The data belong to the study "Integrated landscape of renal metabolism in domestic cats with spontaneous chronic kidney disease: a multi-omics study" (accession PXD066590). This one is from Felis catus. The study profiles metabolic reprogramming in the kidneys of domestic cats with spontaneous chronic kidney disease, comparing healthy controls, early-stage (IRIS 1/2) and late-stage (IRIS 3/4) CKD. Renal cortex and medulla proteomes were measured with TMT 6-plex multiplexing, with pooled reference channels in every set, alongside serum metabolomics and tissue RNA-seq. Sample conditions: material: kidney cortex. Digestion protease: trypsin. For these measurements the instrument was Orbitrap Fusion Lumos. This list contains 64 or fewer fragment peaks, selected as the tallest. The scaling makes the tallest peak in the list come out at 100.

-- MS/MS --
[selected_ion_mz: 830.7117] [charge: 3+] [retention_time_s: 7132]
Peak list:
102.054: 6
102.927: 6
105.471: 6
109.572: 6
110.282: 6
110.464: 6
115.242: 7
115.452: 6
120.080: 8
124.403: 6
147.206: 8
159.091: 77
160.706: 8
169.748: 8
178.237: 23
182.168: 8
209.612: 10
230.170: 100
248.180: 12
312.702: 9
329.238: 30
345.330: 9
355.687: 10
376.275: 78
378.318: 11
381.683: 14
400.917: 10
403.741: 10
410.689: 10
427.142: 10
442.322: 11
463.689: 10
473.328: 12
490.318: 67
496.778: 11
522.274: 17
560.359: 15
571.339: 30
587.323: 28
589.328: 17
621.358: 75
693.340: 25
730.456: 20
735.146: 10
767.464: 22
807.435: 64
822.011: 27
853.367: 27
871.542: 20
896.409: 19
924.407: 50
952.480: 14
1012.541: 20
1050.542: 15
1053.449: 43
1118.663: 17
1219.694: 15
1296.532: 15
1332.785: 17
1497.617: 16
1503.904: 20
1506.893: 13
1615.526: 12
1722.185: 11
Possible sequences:
- [+229.1629]-YEGNC[+57.0215]AEQDGSGWWMNK[+229.1629]	99%
Modifications: a TMT 6/10/11-plex tag on the N-terminus, carbamidomethylation on C5 and a TMT 6/10/11-plex tag on K17
Formula: C102[13C]8H158N26[15N]2O34S2
Theoretical neutral mass: 2489.1146 Da
Intensity explained: 53%
Cleavages seen: 12 of 16
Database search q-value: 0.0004
Residues the ladder does not order: Y1-E2, G3-N4, Q8-D9, G10-S11
Annotation: tag ion 230.170, y1 376.275, imm(W) 159.091, y3 621.358, y2 490.318, y4 807.435, b6 924.407, b7 1053.449, b5 853.367, b4 693.340, a6 896.409, b2 522.274, b12 1497.617, b9 1296.532, y6 1050.542, imm(E) 102.054